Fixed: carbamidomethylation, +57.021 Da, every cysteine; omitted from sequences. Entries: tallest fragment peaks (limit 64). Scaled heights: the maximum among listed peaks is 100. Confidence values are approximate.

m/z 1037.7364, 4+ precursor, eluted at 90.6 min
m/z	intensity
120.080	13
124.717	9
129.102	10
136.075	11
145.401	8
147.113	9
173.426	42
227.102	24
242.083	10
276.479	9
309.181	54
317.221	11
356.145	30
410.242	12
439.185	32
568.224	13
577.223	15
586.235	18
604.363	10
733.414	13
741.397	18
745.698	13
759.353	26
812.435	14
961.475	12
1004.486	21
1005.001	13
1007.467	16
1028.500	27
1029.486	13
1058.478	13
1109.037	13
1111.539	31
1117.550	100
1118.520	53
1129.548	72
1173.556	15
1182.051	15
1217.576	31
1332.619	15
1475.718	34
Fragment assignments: y1 at 147.113; y3 at 317.221; y6 at 604.363; y7 at 733.414; y14 at 1475.718; y19^2 at 1004.486; y21^2 at 1117.550; y22^2 at 1182.051; y23^2 at 1217.576; y25^2 at 1332.619; b7 at 741.397; b8 at 812.435; b10 at 1028.500; b11 at 1129.548; y1-H2O at 129.102; y21-NH3^2 at 1109.037; y22-NH3^2 at 1173.556; b11-H2O at 1111.539; int PE at 227.102; int PEE at 356.145; int PALQ at 410.242; int PEETE at 586.235; imm. Y at 136.075
Assignment: APYPALQASETPEETEAEPESTSEKPSDVNTEETSVAVK
How sure: fairly confident
Modified residues: none; Chemical formula: C175H275N43O73; Calculated mass: 4146.9128 Da; Precursor error: +0.9 ppm; Explained intensity: 60%; Bond coverage: 14 of 38; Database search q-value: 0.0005; Species: Homo sapiens; Order not fixed by the main ion series: A1-Q7, S9-E10, P12-E14, T15-E16, P19-E20, S21-K25, P26-E32, T34-V36, A37-V38

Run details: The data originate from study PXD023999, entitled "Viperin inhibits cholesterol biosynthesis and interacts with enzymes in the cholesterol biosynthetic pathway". The sample derives from Homo sapiens. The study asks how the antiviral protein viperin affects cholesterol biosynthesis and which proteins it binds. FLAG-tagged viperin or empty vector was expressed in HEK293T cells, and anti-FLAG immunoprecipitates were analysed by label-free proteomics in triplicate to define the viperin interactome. The proteins underwent trypsin digestion. Instrument: Orbitrap Fusion (fragmentation by HCD).